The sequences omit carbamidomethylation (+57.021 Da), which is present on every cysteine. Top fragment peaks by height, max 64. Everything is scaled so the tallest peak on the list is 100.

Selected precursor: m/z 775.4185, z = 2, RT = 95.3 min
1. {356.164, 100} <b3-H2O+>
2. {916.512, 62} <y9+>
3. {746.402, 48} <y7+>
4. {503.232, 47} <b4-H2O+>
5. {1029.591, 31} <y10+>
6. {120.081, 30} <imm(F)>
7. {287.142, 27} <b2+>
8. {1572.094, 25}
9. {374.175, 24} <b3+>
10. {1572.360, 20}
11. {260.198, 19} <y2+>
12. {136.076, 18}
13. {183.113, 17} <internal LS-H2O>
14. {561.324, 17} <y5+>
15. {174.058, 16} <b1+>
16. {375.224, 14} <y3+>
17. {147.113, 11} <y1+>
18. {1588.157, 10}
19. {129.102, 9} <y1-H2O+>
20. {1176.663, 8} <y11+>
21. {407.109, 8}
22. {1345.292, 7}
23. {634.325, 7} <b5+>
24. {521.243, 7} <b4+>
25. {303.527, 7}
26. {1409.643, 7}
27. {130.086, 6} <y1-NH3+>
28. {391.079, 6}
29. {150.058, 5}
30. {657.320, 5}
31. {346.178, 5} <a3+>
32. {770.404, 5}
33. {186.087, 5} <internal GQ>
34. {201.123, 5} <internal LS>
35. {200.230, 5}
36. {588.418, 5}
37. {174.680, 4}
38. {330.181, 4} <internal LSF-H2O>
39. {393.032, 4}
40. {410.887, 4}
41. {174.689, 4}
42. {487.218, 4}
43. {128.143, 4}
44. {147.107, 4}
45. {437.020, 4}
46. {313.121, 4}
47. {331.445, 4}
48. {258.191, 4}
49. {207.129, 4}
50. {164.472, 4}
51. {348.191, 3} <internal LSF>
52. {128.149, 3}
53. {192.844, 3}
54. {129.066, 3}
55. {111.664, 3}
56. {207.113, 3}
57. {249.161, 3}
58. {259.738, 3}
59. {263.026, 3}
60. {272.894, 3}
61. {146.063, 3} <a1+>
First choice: (+42.01)-MLSFLGLGQSVDIK [99%]
Modified residues: acetylation on the N-terminus | Mass error: +0.2 ppm | Share of listed intensity explained: 71% | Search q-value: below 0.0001 | Protein: Putative vacuolar protein sorting 26, vps26 (A0A3Q0KV94)

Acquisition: This sample is of Schistosoma mansoni origin. Experimental condition: material: esophageal fragment; time: adult, 45 days after mouse infection. Proteins were cut into peptides with trypsin.